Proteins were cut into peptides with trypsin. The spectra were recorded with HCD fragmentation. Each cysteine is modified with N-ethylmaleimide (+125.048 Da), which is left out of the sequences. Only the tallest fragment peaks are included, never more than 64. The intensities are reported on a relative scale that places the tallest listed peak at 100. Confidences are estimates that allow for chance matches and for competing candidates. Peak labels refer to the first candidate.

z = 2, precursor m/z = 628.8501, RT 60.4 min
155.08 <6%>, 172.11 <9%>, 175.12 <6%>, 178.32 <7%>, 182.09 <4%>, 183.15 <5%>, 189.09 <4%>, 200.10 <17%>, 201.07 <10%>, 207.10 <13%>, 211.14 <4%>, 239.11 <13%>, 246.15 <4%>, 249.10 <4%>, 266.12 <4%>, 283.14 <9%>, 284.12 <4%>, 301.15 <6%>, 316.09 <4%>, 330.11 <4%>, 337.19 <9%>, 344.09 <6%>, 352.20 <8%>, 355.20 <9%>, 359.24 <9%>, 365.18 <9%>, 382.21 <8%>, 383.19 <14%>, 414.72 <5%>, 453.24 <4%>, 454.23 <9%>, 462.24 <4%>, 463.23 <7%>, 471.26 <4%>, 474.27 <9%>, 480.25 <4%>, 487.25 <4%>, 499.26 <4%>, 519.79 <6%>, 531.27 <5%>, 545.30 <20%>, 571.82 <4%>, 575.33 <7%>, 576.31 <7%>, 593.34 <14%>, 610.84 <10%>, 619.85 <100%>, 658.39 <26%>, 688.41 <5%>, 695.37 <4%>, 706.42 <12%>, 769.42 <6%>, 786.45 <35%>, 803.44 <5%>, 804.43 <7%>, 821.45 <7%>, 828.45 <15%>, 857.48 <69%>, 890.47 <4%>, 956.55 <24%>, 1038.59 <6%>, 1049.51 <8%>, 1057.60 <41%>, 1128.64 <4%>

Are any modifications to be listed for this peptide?
No, nothing to report.

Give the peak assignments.
175.12 y1
246.15 y2
359.24 y3
474.27 y4
545.30 y5
658.39 y6
786.45 y7
857.48 y8
956.55 y9
1057.60 y10
1128.64 y11
200.10 b2
301.15 b3
471.26 b5
769.42 y7-NH3
182.09 b2-H2O
283.14 b3-H2O
284.12 b3-NH3
382.21 b4-H2O
383.19 b4-NH3
453.24 b5-H2O
454.23 b5-NH3
695.37 b7-NH3
172.11 a2
619.85 prec-H2O^2+

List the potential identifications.
QATVAQLADLAR
ID confidence: 0.99

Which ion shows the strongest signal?
You are looking at prec-H2O^2+ at m/z 619.85, which corresponds to the whole peptide after loss of water.